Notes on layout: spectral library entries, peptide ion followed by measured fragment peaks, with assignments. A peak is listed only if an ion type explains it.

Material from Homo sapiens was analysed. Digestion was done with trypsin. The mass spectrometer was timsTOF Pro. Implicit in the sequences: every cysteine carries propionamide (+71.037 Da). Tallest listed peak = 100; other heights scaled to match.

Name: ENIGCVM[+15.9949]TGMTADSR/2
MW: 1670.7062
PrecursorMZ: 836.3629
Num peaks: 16
244.09 15 b2+
262.15 22 y2+
396.19 25 b4-H2O+
448.22 17 y4+
493.21 14 y9++
549.27 42 y5+
629.77 30 y11++
658.28 38 y12++
680.31 51 y6+
714.82 16 y13++
737.33 72 y7+
838.38 100 y8+
967.40 18 y9-H2O+
985.42 83 y9+
1084.48 62 y10+
1315.54 39 y12+
Certainty: 99%

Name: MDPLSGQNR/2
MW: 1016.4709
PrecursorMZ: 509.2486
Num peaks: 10
377.21 6 y7-H2O++
386.21 16 y7++
474.24 18 y4+
544.25 7 b5+
561.28 100 y5+
656.35 5 y6-H2O+
674.36 53 y6+
754.39 4 y7-NH3+
771.41 73 y7+
886.43 11 y8+
Certainty: 99%

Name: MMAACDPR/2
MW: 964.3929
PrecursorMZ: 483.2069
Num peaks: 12
235.09 10 a2+
255.15 6 y2-NH3+
263.09 9 b2+
272.17 83 y2+
334.13 3 b3+
387.20 2 y3+
405.16 4 b4+
544.22 3 y4-NH3+
561.25 16 y4+
632.28 39 y5+
703.32 100 y6+
834.36 30 y7+
Certainty: 99%